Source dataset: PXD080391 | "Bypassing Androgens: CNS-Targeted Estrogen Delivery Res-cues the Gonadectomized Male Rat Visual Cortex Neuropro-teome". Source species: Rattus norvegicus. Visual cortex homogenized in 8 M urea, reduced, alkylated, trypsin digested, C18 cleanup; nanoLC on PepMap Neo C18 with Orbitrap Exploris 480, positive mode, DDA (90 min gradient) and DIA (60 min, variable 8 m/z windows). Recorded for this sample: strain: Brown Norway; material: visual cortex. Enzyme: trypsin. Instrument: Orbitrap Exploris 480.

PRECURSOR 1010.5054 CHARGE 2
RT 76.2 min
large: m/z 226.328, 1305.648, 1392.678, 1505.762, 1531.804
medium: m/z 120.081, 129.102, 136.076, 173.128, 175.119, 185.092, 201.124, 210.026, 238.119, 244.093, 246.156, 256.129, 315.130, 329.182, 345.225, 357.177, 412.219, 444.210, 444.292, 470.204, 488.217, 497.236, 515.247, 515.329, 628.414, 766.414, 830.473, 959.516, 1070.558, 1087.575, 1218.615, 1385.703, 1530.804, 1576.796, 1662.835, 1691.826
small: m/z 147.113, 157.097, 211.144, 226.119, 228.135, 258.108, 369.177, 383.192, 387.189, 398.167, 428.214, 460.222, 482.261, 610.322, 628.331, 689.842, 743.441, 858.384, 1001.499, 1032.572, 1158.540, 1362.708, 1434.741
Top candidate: TVQDALSSMQESDIAVVAR (99%)
PTMs: none; Elemental formula: C83H142N24O32S; Calculated mass: 2018.9943 Da; Explained intensity: 58%; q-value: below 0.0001; Species: Rattus norvegicus; Observed mass: 2018.996 Da; Residues whose order the peaks leave open: T1-V2
Matched peaks:
- 173.128: a2
- 175.119: y1
- 201.124: b2
- 228.135: VQ internal
- 244.093: QD internal
- 246.156: y2
- 258.108: QE internal
- 315.130: QDA internal
- 329.182: b3
- 345.225: y3
- 387.189: DALS internal
- 428.214: QDAL internal
- 444.210: b4
- 444.292: y4
- 497.236: b5-H2O
- 515.247: b5
- 515.329: y5
- 610.322: b6-H2O
- 628.331: b6
- 628.414: y6
- 743.441: y7
- 830.473: y8
- 959.516: y9
- 1001.499: precursor-H2O++
- 1087.575: y10
- 1218.615: y11
- 1305.648: y12
- 1392.678: y13
- 1505.762: y14
- 1576.796: y15
- 1691.826: y16